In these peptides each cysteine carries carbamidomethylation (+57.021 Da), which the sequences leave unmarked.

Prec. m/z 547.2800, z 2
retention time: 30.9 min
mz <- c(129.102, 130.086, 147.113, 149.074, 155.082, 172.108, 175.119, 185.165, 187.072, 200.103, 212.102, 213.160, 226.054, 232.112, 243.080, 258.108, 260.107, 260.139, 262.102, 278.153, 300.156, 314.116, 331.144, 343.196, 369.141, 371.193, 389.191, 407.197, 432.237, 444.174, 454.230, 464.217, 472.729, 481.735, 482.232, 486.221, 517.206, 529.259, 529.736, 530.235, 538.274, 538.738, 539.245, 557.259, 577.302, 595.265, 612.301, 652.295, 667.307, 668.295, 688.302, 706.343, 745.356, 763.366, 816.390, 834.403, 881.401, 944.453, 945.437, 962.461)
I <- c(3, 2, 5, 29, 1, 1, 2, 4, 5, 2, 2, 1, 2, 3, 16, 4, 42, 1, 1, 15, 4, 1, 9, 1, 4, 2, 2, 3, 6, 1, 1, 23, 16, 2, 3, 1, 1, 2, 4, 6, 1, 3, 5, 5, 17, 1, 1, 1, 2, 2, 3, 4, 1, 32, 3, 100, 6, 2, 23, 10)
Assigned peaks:
m/z 147.113: y1
m/z 652.295: y5
m/z 881.401: y7
m/z 213.160: b2
m/z 129.102: y1-H2O
m/z 130.086: y1-NH3
m/z 185.165: a2
m/z 538.274: precursor-H2O^2+
Best match: VLTQDDFQK
Estimated confidence: 0.90
Modified residues: none | Mass error: +0.3 ppm | Matched intensity: 5% | Backbone bonds with an ion: 3 of 8 | Protein: Protein SDA1 homolog (Sdad1, Q80UZ2) | Protein positions: 550-558 | Neutral mass: 1092.545 Da
Another precursor seems to contribute: MQAGEIGEMK (2+), giving b2 260.107, y2 278.153, b3 331.144, y3 407.197, y4 464.217, b5 517.206, y5 577.302, y6 706.343, y7 763.366, y8 834.403, y9 962.461

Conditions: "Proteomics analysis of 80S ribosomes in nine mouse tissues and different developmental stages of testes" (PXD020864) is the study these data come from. The sample is from Mus musculus. Sample details: material: testis; time: 4 weeks postnatal; extract: 80S ribosome (monosome) proteins. enzyme=trypsin. MS2 spectra: HCD, acquired on Orbitrap Fusion Lumos.